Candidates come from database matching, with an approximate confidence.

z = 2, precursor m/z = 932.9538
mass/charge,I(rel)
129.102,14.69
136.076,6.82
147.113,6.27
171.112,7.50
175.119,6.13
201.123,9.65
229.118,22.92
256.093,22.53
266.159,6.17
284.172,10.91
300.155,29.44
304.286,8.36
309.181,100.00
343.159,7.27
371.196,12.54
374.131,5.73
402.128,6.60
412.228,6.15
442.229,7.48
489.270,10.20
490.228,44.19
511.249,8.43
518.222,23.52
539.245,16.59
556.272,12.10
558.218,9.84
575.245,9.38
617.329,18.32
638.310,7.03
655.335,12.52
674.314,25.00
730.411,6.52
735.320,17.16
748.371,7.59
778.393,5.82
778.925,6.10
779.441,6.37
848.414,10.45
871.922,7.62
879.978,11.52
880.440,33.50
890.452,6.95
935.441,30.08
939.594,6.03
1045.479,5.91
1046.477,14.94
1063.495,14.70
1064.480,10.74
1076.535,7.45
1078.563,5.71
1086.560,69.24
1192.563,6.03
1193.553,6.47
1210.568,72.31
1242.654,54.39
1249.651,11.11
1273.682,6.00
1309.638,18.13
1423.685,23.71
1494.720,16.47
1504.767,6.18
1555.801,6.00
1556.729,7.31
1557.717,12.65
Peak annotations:
- y1 +K, 147.113
- y2 +H, 284.172
- y3 +Q, 412.228
- y5 +C[Carbamidomethyl]Y, 735.320
- y6 +L, 848.414
- y7 +S, 935.441
- y8 +Q, 1063.495
- y9 +F, 1210.568
- y10 +V, 1309.638
- y11 +N, 1423.685
- y12 +A, 1494.720
- b2 +VE, 229.118
- b3 +A, 300.155
- b4 +A, 371.196
- b5 +A, 442.229
- b6 +N, 556.272
- b7 +V, 655.335
- y1-H2O, 129.102
- y2-H2O, 266.159
- y8-H2O, 1045.479
- y8-NH3, 1046.477
- y9-H2O, 1192.563
- y9-NH3, 1193.553
- b6-NH3, 539.245
- b7-NH3, 638.310
- a2, 201.123
- internal EAAA, 343.159
- Y immonium, 136.076
Leading candidate: VEAAANVFQSLC[Carbamidomethyl]YQHK (99%)
Modifications: carbamidomethylation on C12 | Elemental formula: C82H125N23O25S | Calculated mass: 1863.8938 Da | Error: -0.4 ppm | Explained intensity: 41% | Precursor neutral mass: 1863.893 Da | Residues whose order the peaks leave open: V1-E2, C12-Y13

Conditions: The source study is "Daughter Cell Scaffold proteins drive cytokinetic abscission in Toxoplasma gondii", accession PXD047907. Derived from Toxoplasma gondii GT1. Experimental condition: material: tachyzoites. The protease here was trypsin. Instrument | Q Exactive.